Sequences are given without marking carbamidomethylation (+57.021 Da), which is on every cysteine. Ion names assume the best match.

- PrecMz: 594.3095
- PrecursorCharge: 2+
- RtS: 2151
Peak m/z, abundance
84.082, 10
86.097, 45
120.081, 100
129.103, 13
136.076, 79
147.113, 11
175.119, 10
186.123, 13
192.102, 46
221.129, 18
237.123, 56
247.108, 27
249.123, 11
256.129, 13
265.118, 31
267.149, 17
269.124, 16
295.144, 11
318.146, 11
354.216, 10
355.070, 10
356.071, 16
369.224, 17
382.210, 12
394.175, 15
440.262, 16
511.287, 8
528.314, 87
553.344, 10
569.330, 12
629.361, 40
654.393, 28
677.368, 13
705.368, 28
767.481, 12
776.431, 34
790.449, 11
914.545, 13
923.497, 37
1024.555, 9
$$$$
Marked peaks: y1 +K 147.113, y5 528.314, y6 +T 629.361, y7 +F 776.431, y8 +F 923.497, y9 +T 1024.555, b2 +YT 265.118, y1-H2O 129.103, y5-NH3 511.287, b2-H2O 247.108, b3-H2O 394.175, a2 237.123, int. TF-CO 221.129, int. TF 249.123, int. TPG 256.129, int. FF-CO 267.149, int. PGN 269.124, int. FF 295.144, int. PGNL 382.210, imm K-NH3 84.082, imm L/I 86.097, imm F 120.081, imm Y 136.076
Sequence: YTFFTPGNLK, probability 99%
Modifications: none; Calculated monoisotopic mass: 1186.6023 Da; Mass error: +1.8 ppm; Share of listed intensity explained: 72%; Bonds covered: 6 of 9; Protein: Probable ATP-dependent RNA helicase DDX17 (DDX17, Q92841); Measured neutral mass: 1186.604 Da; Residues the ladder does not order: P6-L9

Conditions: This one is from Homo sapiens. Sample conditions: run type: fraction series; strain: Hep3B; material: cells; health: hepatocellular carcinoma; method: Q Exactive, data-dependent LC-MS/MS; fraction: fraction 15. The fragments were produced by HCD.